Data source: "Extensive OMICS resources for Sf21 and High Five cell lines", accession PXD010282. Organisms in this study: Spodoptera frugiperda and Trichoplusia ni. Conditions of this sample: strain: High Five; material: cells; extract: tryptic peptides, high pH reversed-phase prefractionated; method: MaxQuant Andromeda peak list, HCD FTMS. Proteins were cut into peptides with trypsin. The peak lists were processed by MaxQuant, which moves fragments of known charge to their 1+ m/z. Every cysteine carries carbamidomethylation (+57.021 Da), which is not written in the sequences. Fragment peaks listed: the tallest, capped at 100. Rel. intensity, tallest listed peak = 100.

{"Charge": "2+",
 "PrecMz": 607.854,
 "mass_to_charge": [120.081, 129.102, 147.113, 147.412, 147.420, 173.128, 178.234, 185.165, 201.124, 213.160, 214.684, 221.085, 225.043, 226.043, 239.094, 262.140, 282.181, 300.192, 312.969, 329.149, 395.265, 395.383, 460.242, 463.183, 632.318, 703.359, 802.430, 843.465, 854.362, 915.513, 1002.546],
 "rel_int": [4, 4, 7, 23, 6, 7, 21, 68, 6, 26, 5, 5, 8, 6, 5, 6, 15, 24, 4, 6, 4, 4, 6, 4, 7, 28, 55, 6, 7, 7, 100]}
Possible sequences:
#1 LVSIVAEQLDK 0.99
Mods: none
Observed mass: 1213.693 Da
Order not shown by the fragments: L1-V2, E7-L9
Peaks accounted for:
1002.546 → y(9)
185.165 → a(2)
802.430 → y(7)
703.359 → y(6)
213.160 → b(2)
300.192 → b(3)
282.181 → b(3)-18
173.128 → SI-28 internal
632.318 → y(5)
147.113 → y(1)
915.513 → y(8)
201.124 → SI internal
262.140 → y(2)
395.265 → b(4)-18
129.102 → y(1)-18